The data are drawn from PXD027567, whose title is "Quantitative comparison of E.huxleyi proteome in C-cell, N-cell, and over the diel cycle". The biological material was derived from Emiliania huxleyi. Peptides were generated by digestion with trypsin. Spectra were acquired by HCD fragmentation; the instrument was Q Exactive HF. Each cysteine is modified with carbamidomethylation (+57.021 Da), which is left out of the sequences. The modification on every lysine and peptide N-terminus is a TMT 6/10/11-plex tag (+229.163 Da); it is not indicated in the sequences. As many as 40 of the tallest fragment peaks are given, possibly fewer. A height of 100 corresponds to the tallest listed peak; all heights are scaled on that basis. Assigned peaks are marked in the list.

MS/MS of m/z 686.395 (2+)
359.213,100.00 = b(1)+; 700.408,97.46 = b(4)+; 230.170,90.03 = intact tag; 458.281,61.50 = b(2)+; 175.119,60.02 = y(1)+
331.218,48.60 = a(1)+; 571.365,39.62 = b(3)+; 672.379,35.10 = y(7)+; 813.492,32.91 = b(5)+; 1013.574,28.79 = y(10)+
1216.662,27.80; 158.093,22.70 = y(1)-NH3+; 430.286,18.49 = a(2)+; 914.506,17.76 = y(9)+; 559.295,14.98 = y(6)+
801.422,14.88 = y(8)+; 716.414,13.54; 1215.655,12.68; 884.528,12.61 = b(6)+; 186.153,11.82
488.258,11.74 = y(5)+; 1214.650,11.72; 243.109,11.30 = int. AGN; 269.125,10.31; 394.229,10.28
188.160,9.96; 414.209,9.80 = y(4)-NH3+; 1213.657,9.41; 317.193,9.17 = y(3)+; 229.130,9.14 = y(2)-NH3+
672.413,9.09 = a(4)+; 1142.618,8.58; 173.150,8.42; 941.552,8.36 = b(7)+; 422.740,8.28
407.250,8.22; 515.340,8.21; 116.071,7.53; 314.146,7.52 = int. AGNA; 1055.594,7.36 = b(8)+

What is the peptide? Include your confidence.
1. EVLELAGNAAR (firm)